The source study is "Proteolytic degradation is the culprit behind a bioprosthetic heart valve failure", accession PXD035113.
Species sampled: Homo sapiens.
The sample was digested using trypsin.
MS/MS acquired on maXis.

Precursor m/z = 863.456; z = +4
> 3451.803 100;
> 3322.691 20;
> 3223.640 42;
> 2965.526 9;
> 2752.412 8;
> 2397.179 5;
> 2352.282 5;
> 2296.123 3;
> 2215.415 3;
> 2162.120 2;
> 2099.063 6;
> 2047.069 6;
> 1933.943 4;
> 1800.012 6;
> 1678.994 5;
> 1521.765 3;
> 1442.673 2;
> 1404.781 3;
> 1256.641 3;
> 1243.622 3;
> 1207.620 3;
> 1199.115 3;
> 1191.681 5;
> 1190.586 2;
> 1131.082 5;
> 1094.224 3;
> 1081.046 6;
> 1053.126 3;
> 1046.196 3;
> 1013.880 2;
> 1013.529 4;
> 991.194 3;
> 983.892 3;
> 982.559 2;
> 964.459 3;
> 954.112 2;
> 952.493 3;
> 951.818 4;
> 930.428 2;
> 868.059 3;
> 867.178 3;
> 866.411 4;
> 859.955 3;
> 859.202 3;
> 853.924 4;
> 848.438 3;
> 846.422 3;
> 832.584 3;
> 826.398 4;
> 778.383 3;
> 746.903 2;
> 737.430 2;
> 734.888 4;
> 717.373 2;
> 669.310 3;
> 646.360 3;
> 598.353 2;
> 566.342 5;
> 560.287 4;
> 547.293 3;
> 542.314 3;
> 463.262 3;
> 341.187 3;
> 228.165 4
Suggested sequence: KVADALTNAVAHVDDMPNALSALSDLH(cam)AHKLR
Certainty: less likely
Could also be: KVADALTNAVAHVDDMPNALSALSDLHAH(cam)KLR [less likely]; KVADALTNAVAHVDDMPNALSALSDLHAHK(cam)LR [less likely]; KVADALTNAVAHVDDMPNALSALSD(cam)LHAHKLR [less likely]
The fragments leave the site open.
Precursor neutral mass: 3449.795 Da
Ions assigned under the best match:
> 3451.803 100 = unassigned;
> 3322.691 20 = y31;
> 3223.640 42 = y30;
> 2965.526 9 = unassigned;
> 2752.412 8 = y25;
> 2397.179 5 = y21;
> 2352.282 5 = unassigned;
> 2296.123 3 = unassigned;
> 2215.415 3 = unassigned;
> 2162.120 2 = unassigned;
> 2099.063 6 = unassigned;
> 2047.069 6 = unassigned;
> 1933.943 4 = b19;
> 1800.012 6 = y16;
> 1678.994 5 = unassigned;
> 1521.765 3 = unassigned;
> 1442.673 2 = unassigned;
> 1404.781 3 = y12;
> 1256.641 3 = unassigned;
> 1243.622 3 = unassigned;
> 1207.620 3 = unassigned;
> 1199.115 3 = y21++;
> 1191.681 5 = unassigned;
> 1190.586 2 = y21-NH3++;
> 1131.082 5 = unassigned;
> 1094.224 3 = unassigned;
> 1081.046 6 = y19++;
> 1053.126 3 = unassigned;
> 1046.196 3 = unassigned;
> 1013.880 2 = unassigned;
> 1013.529 4 = unassigned;
> 991.194 3 = unassigned;
> 983.892 3 = unassigned;
> 982.559 2 = unassigned;
> 964.459 3 = unassigned;
> 954.112 2 = unassigned;
> 952.493 3 = unassigned;
> 951.818 4 = y26+++;
> 930.428 2 = unassigned;
> 868.059 3 = unassigned;
> 867.178 3 = unassigned;
> 866.411 4 = b17-NH3++;
> 859.955 3 = unassigned;
> 859.202 3 = parent-NH3++++;
> 853.924 4 = unassigned;
> 848.438 3 = unassigned;
> 846.422 3 = unassigned;
> 832.584 3 = unassigned;
> 826.398 4 = b16++;
> 778.383 3 = unassigned;
> 746.903 2 = unassigned;
> 737.430 2 = unassigned;
> 734.888 4 = unassigned;
> 717.373 2 = unassigned;
> 669.310 3 = unassigned;
> 646.360 3 = unassigned;
> 598.353 2 = b6;
> 566.342 5 = unassigned;
> 560.287 4 = unassigned;
> 547.293 3 = unassigned;
> 542.314 3 = unassigned;
> 463.262 3 = unassigned;
> 341.187 3 = unassigned;
> 228.165 4 = unassigned